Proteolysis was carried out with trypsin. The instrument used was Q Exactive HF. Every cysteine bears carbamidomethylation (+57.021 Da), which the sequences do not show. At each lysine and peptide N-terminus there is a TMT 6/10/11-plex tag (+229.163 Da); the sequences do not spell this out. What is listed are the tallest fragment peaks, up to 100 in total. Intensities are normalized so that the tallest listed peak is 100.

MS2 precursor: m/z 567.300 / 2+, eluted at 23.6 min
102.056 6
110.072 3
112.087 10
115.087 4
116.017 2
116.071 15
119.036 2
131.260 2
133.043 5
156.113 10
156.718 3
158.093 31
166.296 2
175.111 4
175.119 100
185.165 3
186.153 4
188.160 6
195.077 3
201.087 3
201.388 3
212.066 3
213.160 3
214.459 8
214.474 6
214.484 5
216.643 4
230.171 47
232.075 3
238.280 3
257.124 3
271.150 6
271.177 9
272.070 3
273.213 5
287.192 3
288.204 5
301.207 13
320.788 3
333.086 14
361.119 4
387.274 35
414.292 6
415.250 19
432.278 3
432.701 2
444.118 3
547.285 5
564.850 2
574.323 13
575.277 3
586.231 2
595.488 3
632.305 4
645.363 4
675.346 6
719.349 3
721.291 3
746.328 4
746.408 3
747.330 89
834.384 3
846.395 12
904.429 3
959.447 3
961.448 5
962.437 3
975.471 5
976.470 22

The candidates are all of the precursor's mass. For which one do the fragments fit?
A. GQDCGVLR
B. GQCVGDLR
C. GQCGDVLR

The peptide is GQCGDVLR (C). b and y ions matched to peaks: 8 for A, 7 for B and 10 for C.

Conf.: 99%
Fragment annotation: 175.12 y1, 747.33 b5, 230.17 whole tag, 387.27 y3, 158.09 y1-NH3, 415.25 b2, 333.09 internal CGD, 846.40 b6, 112.09 immonium R-NH3, 271.18 y2-NH3, 288.20 y2, 133.04 immonium C(cam), 547.29 a3, 632.31 b4, 287.19 b1, 575.28 b3, 719.35 y6, 185.17 internal VL-CO, 213.16 internal VL